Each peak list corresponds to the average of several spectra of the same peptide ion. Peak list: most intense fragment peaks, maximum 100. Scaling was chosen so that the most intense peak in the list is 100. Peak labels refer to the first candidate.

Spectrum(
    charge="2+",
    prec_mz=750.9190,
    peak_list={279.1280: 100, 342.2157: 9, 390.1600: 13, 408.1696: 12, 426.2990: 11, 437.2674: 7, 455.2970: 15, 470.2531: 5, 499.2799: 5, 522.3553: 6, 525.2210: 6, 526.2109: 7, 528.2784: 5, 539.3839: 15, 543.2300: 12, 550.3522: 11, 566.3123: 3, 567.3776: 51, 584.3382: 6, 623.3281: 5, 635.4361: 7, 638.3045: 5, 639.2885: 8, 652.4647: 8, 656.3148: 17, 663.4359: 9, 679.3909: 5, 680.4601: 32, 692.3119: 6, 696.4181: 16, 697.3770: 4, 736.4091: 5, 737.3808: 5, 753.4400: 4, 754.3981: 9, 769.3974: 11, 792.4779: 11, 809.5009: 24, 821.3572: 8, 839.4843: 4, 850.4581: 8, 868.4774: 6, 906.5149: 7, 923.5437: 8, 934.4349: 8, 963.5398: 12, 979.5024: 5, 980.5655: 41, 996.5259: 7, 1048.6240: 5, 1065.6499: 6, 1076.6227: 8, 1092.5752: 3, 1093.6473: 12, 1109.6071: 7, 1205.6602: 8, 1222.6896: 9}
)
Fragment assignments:
ion	m/z
y2	279.13
y3	408.17
y6	692.31
y7	821.36
y8	934.43
b5	567.38
b6	680.46
b7	809.50
b8	923.54
b9	980.57
b10	1093.65
b11	1222.69
y3-H2O	390.16
b4-NH3	437.27
b5-NH3	550.35
b6-NH3	663.44
b7-NH3	792.48
b8-NH3	906.51
b9-NH3	963.54
b10-NH3	1076.62
b11-NH3	1205.66
a5	539.38
a6	652.46
a10	1065.65
int LLEN	470.25
Sequence: LINLLLENGIEPY - confident, 99%
Chemical formula: C70H113N15O21
Bonds covered: 7 of 12

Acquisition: Source species: Zea mays. Spectra were acquired by CID fragmentation.